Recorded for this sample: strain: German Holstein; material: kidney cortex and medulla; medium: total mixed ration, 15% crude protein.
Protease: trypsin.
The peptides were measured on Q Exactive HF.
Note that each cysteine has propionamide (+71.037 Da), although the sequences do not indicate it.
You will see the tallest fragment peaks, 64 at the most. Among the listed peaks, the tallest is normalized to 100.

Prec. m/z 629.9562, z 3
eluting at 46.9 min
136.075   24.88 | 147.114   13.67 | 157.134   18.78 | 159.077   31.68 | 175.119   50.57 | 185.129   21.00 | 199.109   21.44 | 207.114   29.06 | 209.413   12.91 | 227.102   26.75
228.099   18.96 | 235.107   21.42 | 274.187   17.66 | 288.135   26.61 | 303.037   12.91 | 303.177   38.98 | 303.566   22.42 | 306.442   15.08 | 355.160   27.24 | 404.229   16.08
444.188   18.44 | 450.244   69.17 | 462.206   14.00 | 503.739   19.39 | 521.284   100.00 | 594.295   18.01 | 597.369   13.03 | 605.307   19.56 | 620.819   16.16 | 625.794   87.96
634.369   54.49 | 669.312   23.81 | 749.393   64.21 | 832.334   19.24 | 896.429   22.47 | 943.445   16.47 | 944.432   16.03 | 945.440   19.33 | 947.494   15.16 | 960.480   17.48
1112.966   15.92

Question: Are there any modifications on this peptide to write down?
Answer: Yes. Mods: oxidation on M11.

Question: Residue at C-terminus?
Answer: R, that is, arginine.

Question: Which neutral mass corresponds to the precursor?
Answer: 1886.847 Da, found by subtracting 1.00728 from the m/z and multiplying the difference by 3.

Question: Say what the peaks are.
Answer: y1 at 175.119, y2 at 303.177, y3 at 450.244, y4 at 521.284, y5 at 634.369, y6 at 749.393, y7 at 896.429, y10(2+) at 625.794, y11(2+) at 669.312, b2 at 159.077, y8-H2O(2+) at 503.739, b3-H2O at 288.135, p(2+) at 944.432, LA-CO internal at 157.134, LA internal at 185.129, PE-CO internal at 199.109, SF-CO internal at 207.114, PE internal at 227.102, SF internal at 235.107, PEQ internal at 355.160

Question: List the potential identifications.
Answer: ASFSSASPEQM(ox)DLAFQR
Match probability: 0.99

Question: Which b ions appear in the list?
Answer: b2.